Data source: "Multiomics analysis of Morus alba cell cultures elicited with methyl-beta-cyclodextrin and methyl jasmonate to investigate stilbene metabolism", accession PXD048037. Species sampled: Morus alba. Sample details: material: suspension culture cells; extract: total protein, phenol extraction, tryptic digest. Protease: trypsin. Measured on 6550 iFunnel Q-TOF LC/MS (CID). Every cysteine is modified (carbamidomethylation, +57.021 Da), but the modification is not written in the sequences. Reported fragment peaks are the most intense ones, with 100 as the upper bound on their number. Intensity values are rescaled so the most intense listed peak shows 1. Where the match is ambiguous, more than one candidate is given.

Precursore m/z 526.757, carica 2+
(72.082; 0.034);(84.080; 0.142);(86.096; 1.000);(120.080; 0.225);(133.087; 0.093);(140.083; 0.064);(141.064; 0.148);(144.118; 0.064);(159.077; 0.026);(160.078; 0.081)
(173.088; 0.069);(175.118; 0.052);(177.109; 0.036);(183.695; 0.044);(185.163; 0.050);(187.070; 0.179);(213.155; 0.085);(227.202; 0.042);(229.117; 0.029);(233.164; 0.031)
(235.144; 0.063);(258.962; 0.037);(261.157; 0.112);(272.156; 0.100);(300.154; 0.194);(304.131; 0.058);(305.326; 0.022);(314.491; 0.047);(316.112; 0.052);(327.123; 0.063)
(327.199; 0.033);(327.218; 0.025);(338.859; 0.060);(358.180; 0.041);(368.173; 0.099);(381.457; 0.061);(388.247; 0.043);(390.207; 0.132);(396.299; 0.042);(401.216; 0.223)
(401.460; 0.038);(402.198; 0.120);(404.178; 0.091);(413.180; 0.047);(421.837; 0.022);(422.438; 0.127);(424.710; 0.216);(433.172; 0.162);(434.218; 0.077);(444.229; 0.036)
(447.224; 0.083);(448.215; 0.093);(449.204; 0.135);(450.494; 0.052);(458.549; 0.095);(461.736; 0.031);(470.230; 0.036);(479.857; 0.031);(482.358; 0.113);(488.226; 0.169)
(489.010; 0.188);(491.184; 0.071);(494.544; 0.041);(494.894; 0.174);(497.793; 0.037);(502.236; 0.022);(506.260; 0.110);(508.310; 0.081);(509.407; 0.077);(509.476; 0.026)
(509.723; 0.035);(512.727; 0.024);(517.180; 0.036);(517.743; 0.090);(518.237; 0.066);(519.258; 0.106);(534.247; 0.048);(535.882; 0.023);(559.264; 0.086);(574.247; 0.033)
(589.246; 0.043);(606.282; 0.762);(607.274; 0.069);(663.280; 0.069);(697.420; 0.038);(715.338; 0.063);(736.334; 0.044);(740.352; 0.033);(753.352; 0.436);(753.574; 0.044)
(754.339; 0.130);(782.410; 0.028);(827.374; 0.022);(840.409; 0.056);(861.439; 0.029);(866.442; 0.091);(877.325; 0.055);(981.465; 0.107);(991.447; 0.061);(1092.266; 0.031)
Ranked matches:
* ADLFSESQR (near certain)
PTMs: none
Calculated monoisotopic mass: 1051.4934 Da
Intensity explained: 47%
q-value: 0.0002
Observed mass: 1051.499 Da
Residues the ladder does not order: S7-Q8
Assignments: y1 at 175.118, y3 at 390.207, y4 at 519.258, y5 at 606.282, y6 at 753.352, y7 at 866.442, y8 at 981.465, b2 at 187.070, b3 at 300.154, b4 at 447.224, b5 at 534.247, y4-NH3 at 502.236, y5-NH3 at 589.246, y6-NH3 at 736.334, y6-H2O 2+ at 368.173, y7-H2O 2+ at 424.710, a2 at 159.077, a3 at 272.156, a5 at 506.260, precursor-H2O 2+ at 517.743, precursor-NH3 2+ at 518.237, internal DL at 229.117, internal LF-CO at 233.164, internal LF at 261.157, immonium L/I at 86.096, immonium F at 120.080